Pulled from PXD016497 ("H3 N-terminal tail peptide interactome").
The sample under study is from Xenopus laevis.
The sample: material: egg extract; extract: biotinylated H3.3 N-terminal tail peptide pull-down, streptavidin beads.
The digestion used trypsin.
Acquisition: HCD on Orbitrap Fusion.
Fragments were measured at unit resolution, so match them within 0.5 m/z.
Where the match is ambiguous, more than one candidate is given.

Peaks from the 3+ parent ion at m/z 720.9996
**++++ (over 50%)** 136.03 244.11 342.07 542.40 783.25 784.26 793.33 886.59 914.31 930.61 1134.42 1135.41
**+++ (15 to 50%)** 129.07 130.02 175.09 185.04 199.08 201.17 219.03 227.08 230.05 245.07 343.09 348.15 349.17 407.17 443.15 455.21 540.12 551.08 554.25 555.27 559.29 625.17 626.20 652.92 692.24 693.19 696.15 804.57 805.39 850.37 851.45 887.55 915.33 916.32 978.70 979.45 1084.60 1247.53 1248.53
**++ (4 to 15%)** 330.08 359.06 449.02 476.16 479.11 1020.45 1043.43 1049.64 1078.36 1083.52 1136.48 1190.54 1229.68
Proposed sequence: GKYDDITPEDIMSAAM[Oxidation]YPK
Confidence in the match: almost certain
Monoisotopic mass: 2159.9755 Da
Precursor error: +0.7 ppm
Matched intensity: 42%
Backbone bonds with an ion: 11 of 18
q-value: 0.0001
Protein's organism: Xenopus laevis
Neutral mass: 2159.977 Da
Interpreted peaks: 129.07 is y1-H2O+ | 136.03 is immonium Y | 175.09 is b3++ | 244.11 is y2+ | 407.17 is y3+ | 554.25 is y4+ | 625.17 is y5+ | 626.20 is y5+ isotope | 692.24 is b6+ | 696.15 is y6+ | 783.25 is y7+ | 784.26 is y7+ isotope | 793.33 is b7+ | 804.57 is b15++ | 914.31 is y8+ | 915.33 is y8+ isotope | 1043.43 is y18-H2O++ | 1134.42 is b10+ | 1247.53 is b11+